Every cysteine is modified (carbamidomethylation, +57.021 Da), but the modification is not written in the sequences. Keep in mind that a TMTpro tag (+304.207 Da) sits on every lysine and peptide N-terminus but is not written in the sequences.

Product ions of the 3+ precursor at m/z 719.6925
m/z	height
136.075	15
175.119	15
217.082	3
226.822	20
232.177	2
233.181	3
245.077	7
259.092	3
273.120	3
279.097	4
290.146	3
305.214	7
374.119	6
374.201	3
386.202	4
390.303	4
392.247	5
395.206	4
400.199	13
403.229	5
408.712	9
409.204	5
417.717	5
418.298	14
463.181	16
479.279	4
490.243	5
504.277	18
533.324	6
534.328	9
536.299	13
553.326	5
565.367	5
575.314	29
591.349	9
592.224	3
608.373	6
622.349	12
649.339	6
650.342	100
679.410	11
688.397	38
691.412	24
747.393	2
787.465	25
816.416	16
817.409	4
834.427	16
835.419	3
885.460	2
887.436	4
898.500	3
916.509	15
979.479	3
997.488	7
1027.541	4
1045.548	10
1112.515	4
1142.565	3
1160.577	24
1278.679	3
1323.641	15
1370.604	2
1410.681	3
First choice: SSGNPSYDEEVLATIDR
Confidence: confident, 99%
Formula: C85[13C]7H146N22[15N]2O35 | Share of listed intensity explained: 72% | Backbone bonds with an ion: 16 of 16 | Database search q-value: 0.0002 | Protein: TonB-like protein (Bd0180, Q6MRB1) | Residues: 244-260 | Precursor neutral mass: 2156.056 Da | Order taken from the database: none
Labelled peaks:
y1 175.119
y2 290.146
y3 403.229
y4 504.277
y5 575.314
y6 688.397
y7 787.465
y8 916.509
y9 1045.548
y10 1160.577
y11 1323.641
y12 1410.681
b1 392.247
b2 479.279
b3 536.299
b4 650.342
b5 747.393
b6 834.427
b7 997.488
b8 1112.515
b10 1370.604
y2-NH3 273.120
y3-NH3 386.202
y8-H2O 898.500
y9-H2O 1027.541
y10-H2O 1142.565
b6-H2O 816.416
b7-H2O 979.479
a4 622.349
internal DE-CO 217.082
internal DE 245.077
internal EE 259.092
internal YD 279.097
internal DEE 374.119
internal PSYD 463.181
internal PSYDE 592.224
Y immonium 136.075
intact tag 305.214

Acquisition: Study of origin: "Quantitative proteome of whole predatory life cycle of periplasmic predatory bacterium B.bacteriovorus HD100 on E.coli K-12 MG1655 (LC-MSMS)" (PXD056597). Species: Bdellovibrio bacteriovorus HD100. The digestion used trypsin. Which instrument? Orbitrap Fusion Lumos.